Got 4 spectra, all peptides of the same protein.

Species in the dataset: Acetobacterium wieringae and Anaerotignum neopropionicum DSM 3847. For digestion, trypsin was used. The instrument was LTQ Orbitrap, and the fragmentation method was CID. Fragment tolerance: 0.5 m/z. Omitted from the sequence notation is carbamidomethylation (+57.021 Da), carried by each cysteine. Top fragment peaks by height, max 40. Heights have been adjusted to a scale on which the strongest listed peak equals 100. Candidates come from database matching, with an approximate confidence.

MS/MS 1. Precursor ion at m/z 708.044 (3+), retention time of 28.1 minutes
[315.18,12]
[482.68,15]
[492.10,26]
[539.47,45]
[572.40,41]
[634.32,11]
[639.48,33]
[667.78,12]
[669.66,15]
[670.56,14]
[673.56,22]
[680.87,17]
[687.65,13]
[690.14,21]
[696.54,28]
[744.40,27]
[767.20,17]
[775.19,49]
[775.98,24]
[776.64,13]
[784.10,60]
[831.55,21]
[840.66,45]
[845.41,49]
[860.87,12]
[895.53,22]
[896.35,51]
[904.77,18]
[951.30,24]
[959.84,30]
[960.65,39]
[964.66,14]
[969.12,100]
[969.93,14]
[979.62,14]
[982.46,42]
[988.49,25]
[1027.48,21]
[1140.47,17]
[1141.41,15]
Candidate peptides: {"GKEQIEVNELHTGDIGALAK": "99%"}
Fragment assignments: 315.18 [b3+] | 482.68 [y10-H2O++] | 492.10 [y10++] | 572.40 [y6+] | 639.48 [b11++] | 669.66 [y13++] | 680.87 [b12-H2O++] | 690.14 [b12++] | 744.40 [y8+] | 784.10 [y15++] | 831.55 [y16-H2O++] | 840.66 [y16++] | 845.41 [y9+] | 860.87 [b16++] | 895.53 [y17-H2O++] | 896.35 [b17++] | 904.77 [y17++] | 969.12 [y18++] | 979.62 [b19-H2O++] | 982.46 [y10+] | 988.49 [b19++] | 1027.48 [b9+] | 1140.47 [b10+] | 1141.41 [b10+ 13C]

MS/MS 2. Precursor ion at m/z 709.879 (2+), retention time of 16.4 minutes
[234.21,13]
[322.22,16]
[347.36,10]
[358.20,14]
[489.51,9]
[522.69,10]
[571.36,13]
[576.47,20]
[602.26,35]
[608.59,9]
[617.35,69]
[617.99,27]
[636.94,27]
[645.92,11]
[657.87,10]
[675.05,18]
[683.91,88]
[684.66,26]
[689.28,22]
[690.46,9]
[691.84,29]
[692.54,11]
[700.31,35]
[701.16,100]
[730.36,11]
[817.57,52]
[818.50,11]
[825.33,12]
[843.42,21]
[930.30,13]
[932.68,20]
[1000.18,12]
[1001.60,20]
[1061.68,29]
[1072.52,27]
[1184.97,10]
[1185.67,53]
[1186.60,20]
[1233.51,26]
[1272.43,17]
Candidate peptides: {"GKGDEDKLSAALSK": "99%"}
Fragment assignments: 234.21 [y2+] | 347.36 [y3+] | 358.20 [b4+] | 489.51 [y5+] | 576.47 [y6+] | 602.26 [b6+] | 608.59 [y12-H2O++] | 617.35 [y12++] | 636.94 [b13++] | 689.28 [y7+] | 690.46 [y7+ 13C] | 701.16 [parent-H2O++] | 730.36 [b7+] | 817.57 [y8+] | 818.50 [y8+ 13C] | 825.33 [b8-H2O+] | 843.42 [b8+] | 930.30 [b9+] | 932.68 [y9+] | 1001.60 [b10+] | 1061.68 [y10+] | 1072.52 [b11+] | 1185.67 [b12+] | 1186.60 [b12+ 13C] | 1233.51 [y12+] | 1272.43 [b13+]

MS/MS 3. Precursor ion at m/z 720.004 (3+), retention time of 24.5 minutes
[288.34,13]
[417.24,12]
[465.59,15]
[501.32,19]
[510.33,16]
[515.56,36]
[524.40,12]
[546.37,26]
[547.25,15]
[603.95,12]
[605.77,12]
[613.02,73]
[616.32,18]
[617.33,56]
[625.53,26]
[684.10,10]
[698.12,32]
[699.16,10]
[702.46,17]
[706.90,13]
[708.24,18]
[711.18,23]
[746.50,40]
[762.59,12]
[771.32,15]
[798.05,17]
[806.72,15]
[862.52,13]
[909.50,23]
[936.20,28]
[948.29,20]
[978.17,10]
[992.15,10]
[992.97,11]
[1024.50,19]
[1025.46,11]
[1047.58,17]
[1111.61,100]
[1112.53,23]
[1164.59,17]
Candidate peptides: {"FGKVDEGNTVSDYEAEEIR": "99%"}
Fragment assignments: 288.34 [y2+] | 417.24 [y3+] | 515.56 [b10-H2O++] | 524.40 [b10++] | 546.37 [y4+] | 605.77 [y10++] | 616.32 [b12-H2O++] | 617.33 [y5+] | 625.53 [b12++] | 698.12 [b13-H2O++] | 706.90 [b13++] | 746.50 [y6+] | 762.59 [b14-H2O++] | 771.32 [b14++] | 806.72 [y14++ or b15++] | 862.52 [b16-H2O++] | 909.50 [y7+] | 936.20 [b17++] | 1024.50 [y8+] | 1025.46 [y8+ 13C] | 1047.58 [b10+] | 1111.61 [y9+] | 1112.53 [y9+ 13C]

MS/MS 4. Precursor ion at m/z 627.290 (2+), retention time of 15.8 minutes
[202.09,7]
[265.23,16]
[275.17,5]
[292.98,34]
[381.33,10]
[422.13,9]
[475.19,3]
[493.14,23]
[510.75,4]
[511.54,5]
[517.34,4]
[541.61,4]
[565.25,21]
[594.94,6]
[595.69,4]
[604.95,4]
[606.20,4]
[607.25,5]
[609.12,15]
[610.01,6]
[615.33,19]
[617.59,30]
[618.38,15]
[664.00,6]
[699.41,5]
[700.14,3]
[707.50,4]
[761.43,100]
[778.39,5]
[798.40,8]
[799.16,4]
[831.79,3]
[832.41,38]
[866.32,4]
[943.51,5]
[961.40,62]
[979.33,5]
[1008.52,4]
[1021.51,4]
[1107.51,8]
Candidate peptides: {"YEEAPM[+15.9949]EIQK": "99%"}
Fragment assignments: 265.23 [a2+] | 275.17 [y2+] | 292.98 [b2+] | 381.33 [y6++] | 422.13 [b3+] | 475.19 [b4-H2O+] | 493.14 [b4+] | 517.34 [y4+] | 761.43 [y6+] | 832.41 [y7+] | 866.32 [b7+] | 943.51 [y8-H2O+] | 961.40 [y8+] | 979.33 [b8+] | 1107.51 [b9+]

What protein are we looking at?
Elongation factor G (fusA_1, A0A136WF04, Anaerotignum neopropionicum).

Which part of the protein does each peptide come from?
FGKVDEGNTVSDYEAEEIR (39-57), GKEQIEVNELHTGDIGALAK (355-374), GKGDEDKLSAALSK (411-424), YEEAPMEIQK (671-680).

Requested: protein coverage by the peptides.
The peptides include 63 of the 692 residues of the protein (9%).